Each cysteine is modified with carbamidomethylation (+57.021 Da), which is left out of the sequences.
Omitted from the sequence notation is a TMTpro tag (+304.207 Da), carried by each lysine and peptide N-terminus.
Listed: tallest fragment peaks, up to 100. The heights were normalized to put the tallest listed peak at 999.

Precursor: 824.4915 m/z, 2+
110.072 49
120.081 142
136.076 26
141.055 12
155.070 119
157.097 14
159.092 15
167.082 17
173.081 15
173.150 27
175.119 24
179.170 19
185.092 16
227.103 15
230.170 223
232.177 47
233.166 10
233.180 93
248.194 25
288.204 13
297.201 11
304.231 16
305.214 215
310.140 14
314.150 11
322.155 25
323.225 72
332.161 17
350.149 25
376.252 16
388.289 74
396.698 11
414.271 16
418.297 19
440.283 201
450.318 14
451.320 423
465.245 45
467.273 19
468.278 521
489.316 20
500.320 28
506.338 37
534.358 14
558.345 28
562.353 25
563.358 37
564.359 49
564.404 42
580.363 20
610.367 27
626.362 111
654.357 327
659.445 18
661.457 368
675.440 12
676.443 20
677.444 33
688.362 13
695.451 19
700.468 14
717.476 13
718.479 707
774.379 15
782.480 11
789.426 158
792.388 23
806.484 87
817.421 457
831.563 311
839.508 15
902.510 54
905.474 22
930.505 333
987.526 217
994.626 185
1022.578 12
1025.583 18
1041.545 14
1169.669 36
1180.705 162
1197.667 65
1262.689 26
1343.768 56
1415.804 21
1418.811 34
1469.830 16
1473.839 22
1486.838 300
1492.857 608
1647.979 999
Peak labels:
y1: 451.320
y2: 564.404
y3: 661.457
y4: 718.479
y5: 831.563
y6: 994.626
y7: 1180.705
b1: 468.278
b2: 654.357
b3: 817.421
b4: 930.505
b5: 987.526
b7: 1197.667
y4-H2O: 700.468
a1: 440.283
a2: 626.362
a3: 789.426
a4: 902.510
a7: 1169.669
parent: 1647.979
internal WY-CO: 322.155
internal WY: 350.149
Imm-Y: 136.076
Imm-W: 159.092
whole tag: 305.214
Plausible peptides:
1) YWYLGPLK (0.99)
Elemental formula: C70[13C]14H124N12[15N]4O17
Cleavages seen: 7 of 7
Protein: Acylglycerol kinase, mitochondrial (AGK, A0A9F2WJJ1)
Location: 227-234
Species: Python bivittatus
Observed mass: 1646.968 Da

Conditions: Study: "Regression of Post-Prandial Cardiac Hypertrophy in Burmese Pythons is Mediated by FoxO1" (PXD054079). Source species: Python bivittatus. Sample details: material: heart ventricle tissue; mixed: pooled feeding timepoints (TMT multiplex). The proteins had been digested by trypsin. Tandem mass spectra were obtained on Q Exactive HF-X. Fragment peaks have been charge-reduced to 1+ wherever their charge could be determined.